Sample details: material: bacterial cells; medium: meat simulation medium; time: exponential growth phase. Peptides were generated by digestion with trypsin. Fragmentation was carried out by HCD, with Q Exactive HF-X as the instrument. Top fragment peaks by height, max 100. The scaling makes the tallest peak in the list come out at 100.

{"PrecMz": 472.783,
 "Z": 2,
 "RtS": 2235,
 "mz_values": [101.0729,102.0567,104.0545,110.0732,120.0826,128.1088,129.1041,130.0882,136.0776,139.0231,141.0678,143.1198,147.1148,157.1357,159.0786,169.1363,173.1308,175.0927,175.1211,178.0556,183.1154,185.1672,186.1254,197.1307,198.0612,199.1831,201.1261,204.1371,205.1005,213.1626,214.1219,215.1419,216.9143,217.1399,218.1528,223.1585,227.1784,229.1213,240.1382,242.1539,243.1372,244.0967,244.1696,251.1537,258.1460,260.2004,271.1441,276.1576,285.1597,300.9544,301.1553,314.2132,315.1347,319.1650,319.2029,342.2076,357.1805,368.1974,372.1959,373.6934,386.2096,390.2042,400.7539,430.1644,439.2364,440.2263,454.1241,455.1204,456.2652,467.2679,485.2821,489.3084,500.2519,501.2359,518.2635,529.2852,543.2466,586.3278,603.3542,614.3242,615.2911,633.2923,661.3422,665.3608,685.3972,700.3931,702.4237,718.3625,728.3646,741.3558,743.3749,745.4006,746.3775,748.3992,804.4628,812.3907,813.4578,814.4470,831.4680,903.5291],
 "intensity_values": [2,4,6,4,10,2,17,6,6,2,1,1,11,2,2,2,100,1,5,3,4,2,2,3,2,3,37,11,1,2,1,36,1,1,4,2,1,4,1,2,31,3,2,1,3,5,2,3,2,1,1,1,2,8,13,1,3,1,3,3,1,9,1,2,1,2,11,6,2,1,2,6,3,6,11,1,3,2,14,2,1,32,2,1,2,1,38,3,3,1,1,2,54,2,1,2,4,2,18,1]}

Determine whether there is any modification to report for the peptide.
No, none to report.

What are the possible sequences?
1) IEVNGITAK [high]

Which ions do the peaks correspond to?
102.0567 → Imm-E
129.1041 → y1-H2O
130.0882 → y1-NH3
147.1148 → y1
201.1261 → y2-NH3
215.1419 → a2
218.1528 → y2
243.1372 → b2
271.1441 → VNG internal
285.1597 → NGI internal
314.2132 → a3
319.2029 → y3
342.2076 → b3
386.2096 → NGIT internal
489.3084 → y5
586.3278 → y6-NH3
603.3542 → y6
685.3972 → y7-NH3
702.4237 → y7
813.4578 → y8-H2O
814.4470 → y8-NH3
831.4680 → y8

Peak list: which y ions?
y1, y2, y3, y5, y6, y7 and y8.

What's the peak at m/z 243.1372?
That peak, m/z 243.1372, is b2: the first 2 residues (IE), charge 1+.